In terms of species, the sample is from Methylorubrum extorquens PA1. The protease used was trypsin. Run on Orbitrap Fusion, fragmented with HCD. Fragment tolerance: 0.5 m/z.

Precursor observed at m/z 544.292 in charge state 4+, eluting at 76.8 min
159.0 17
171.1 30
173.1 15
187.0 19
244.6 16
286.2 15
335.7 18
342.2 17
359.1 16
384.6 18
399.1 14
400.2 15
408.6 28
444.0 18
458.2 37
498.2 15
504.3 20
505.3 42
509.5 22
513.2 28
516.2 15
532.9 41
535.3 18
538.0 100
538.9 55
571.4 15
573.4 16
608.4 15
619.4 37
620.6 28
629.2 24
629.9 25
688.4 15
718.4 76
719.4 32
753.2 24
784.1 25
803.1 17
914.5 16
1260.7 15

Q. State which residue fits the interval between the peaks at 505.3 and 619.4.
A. Delta = 114.1; match: asparagine (N) (residue mass 114.0).

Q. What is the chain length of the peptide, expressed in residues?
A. 20 residues in total.

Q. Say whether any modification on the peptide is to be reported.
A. No reportable modification.

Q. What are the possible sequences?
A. ATGEVLVAEKFDPVVNWATK - 99%

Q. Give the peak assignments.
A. 505.3 y4 | 619.4 y5 | 718.4 y6 | 914.5 y8 | 753.2 y13^2 | 535.3 y14^3 | 173.1 b2 | 359.1 b4 | 458.2 b5 | 571.4 b6 | 286.2 b6^2 | 1260.7 b12 | 573.4 b11^2 or y15^3 | 159.0 imm(W) | 719.4 y6+i

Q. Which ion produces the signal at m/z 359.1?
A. The ion b4 gives the peak at m/z 359.1; it corresponds to the first 4 residues (ATGE), charge 1+.